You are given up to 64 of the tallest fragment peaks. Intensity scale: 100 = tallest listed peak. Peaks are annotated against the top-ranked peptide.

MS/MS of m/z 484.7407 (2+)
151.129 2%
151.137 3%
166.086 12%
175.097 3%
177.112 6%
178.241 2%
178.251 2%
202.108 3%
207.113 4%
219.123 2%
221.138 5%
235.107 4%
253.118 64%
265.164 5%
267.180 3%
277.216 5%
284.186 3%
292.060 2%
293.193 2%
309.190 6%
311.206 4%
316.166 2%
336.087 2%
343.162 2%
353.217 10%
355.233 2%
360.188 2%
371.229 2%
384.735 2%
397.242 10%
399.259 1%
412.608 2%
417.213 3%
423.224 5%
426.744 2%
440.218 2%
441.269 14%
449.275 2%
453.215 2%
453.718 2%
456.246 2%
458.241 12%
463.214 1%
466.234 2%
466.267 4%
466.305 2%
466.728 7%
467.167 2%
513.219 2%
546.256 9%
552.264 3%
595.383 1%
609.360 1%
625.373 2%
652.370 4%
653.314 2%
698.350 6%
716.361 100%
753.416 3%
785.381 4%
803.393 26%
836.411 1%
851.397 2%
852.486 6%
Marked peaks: y1 = 166.086; y2 = 253.118; y4 = 423.224; y5 = 552.264; y6 = 653.314; b3 = 316.166; b4 = 417.213; b5 = 546.256; b7 = 716.361; b8 = 803.393; y2-H2O = 235.107; b7-H2O = 698.350; b8-H2O = 785.381
ID: APFTEGISF
Probability correct: 99%
Modifications: none | Theoretical neutral mass: 967.4651 Da | Precursor error: +1.8 ppm | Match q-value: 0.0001 | Protein match: Apolipoprotein L2 (APOL2, Q9BQE5) | Location: 138-146 | Taxon: Homo sapiens | Order not fixed by the main ion series: A1-F3, G6-I7

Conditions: The material is from Homo sapiens. Immunopeptidome study searching for HLA class I ligands derived from upstream open reading frames (uORFs) in malignant and benign tissues to find tumor-associated antigens. This deposit holds only benign CD34-enriched hematopoietic progenitor cells from five donors, each measured in 3 to 5 technical replicate injections. Recorded for this sample: material: CD34-enriched hematopoietic progenitor cells from mobilized blood; clinical group: benign (no hematological malignancy); extract: HLA class I peptides (W6/32 immunoaffinity); method: nano-LC-MS/MS, Orbitrap Fusion Lumos, CID, positive. Take into account that no protease digestion was applied to these peptides. The experiment used CID for fragmentation.